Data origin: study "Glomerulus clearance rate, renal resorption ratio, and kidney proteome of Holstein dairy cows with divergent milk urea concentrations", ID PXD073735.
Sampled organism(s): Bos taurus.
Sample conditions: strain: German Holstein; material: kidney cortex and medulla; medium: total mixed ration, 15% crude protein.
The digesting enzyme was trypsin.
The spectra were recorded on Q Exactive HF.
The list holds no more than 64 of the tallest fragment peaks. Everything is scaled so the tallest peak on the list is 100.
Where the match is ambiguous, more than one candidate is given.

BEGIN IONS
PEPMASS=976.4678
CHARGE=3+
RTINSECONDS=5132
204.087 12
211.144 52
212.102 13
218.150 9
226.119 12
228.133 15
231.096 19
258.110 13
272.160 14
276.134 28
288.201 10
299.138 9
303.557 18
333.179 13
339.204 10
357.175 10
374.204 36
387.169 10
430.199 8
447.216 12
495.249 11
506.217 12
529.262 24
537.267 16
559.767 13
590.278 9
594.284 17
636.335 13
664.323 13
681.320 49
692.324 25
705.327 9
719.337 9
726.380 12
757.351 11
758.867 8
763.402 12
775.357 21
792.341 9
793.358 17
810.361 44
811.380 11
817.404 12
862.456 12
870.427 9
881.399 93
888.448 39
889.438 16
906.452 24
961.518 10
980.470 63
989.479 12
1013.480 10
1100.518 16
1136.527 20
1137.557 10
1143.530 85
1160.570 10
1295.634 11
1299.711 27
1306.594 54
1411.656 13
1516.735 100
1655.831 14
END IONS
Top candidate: TAVQEYTITEFQPLYYVAESFNDAK, 99%
PTMs: none | Chemical formula: C135H195N29O44 | Monoisotopic mass: 2926.3913 Da | Cleavages seen: 17 of 24 | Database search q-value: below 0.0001 | Protein match: Phenylalanine-4-hydroxylase (PAH, Q2KIH7) | Taxon: Bos taurus
Marked peaks: 218.150 is y2 | 333.179 is y3 | 447.216 is y4 | 594.284 is y5 | 681.320 is y6 | 810.361 is y7 | 881.399 is y8 | 980.470 is y9 | 1143.530 is y10 | 1306.594 is y11 | 1516.735 is y13 | 758.867 is y13++ | 272.160 is b3 | 529.262 is b5 | 692.324 is b6 | 793.358 is b7 | 906.452 is b8 | 1136.527 is b10 | 1411.656 is b12 | 430.199 is y4-NH3 | 792.341 is y7-H2O | 775.357 is b7-H2O | 888.448 is b8-H2O | 889.438 is b8-NH3 | 989.479 is b9-H2O | 211.144 is int. PL | 226.119 is int. QP | 228.133 is int. VQ | 231.096 is int. TE | 258.110 is int. QE | 276.134 is int. FQ | 339.204 is int. QPL | 357.175 is int. VQE | 374.204 is int. PLY | 537.267 is int. PLYY | 636.335 is int. PLYYV